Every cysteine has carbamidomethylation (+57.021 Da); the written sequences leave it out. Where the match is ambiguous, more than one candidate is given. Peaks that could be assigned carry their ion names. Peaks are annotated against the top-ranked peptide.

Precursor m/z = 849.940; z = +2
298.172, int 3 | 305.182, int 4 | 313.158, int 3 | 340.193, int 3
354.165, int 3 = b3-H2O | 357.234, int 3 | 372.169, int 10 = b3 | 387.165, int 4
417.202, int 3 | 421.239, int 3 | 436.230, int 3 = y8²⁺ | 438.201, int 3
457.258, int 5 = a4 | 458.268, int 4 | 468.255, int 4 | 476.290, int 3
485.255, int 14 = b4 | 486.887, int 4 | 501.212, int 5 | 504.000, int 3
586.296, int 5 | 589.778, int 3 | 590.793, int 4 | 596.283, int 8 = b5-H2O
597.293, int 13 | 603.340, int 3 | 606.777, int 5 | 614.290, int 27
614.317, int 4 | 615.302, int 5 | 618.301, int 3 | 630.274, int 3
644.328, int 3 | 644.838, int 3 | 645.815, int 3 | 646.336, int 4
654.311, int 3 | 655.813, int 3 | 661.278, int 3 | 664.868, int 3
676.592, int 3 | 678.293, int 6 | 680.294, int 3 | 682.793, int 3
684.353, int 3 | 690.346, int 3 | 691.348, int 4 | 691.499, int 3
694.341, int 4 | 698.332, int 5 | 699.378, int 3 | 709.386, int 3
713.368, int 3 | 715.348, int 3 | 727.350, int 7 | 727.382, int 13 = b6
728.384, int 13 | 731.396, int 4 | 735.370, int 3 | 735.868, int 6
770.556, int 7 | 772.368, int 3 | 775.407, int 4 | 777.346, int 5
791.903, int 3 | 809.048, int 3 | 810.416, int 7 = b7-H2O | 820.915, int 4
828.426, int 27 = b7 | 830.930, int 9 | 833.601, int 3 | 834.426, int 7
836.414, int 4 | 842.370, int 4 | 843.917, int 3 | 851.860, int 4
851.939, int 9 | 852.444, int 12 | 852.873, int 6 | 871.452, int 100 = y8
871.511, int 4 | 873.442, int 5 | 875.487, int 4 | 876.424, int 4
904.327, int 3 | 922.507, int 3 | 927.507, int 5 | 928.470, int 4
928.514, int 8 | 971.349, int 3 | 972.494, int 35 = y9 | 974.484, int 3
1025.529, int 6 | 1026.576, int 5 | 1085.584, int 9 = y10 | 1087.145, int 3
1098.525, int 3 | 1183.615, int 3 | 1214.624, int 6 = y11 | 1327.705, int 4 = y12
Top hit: ELELELTPQGTLAER [very likely, 90%]
Modified residues: none
Molecular formula: C73H123N19O27
Calculated mass: 1697.8836 Da
Intensity explained: 38%
Bonds covered: 5 of 14
Precursor neutral mass: 1697.865 Da
Peptide ends: one end was not made by the enzyme

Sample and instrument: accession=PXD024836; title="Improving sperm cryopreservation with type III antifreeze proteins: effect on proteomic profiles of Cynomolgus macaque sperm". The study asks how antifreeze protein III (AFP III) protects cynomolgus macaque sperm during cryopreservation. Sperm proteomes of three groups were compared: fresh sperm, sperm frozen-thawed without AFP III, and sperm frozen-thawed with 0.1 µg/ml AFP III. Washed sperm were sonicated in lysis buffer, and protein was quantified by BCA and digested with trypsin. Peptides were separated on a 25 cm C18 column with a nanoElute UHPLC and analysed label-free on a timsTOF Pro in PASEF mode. Conditions of this sample: organism: Macaca fascicularis; material: sperm. Protease: trypsin. Spectra from timsTOF Pro.